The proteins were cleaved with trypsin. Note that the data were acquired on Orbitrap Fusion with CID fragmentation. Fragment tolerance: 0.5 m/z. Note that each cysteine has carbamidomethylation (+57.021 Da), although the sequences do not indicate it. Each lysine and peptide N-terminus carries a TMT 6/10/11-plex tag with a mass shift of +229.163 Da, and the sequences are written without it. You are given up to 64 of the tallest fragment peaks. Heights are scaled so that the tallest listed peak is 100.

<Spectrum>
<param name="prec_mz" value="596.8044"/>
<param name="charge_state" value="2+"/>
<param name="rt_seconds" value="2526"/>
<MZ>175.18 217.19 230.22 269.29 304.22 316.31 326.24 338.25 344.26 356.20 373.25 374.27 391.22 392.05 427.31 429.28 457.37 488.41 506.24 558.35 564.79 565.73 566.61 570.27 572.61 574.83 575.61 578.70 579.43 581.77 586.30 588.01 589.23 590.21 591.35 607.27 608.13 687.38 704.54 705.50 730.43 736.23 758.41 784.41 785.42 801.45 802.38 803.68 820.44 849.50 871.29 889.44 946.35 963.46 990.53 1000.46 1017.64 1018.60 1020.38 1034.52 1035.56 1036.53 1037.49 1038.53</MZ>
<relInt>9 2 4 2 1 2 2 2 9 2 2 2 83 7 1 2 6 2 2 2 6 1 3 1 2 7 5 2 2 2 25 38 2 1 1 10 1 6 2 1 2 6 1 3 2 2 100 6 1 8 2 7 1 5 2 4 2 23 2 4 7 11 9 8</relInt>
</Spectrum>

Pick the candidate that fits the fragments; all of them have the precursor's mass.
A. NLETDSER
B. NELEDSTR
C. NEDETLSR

A.

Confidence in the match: 99%
Peak identities: 175.18 is y1; 344.26 is b1; 373.25 is y3-H2O; 374.27 is y3-NH3; 391.22 is y3; 392.05 is y3 isotope; 429.28 is a2; 457.37 is b2; 506.24 is y4; 586.30 is b3; 588.01 is parent-H2O++; 607.27 is y5; 608.13 is y5 isotope; 687.38 is b4; 736.23 is y6; 784.41 is b5-H2O; 802.38 is b5; 849.50 is y7; 889.44 is b6; 990.53 is a7; 1000.46 is b7-H2O; 1018.60 is b7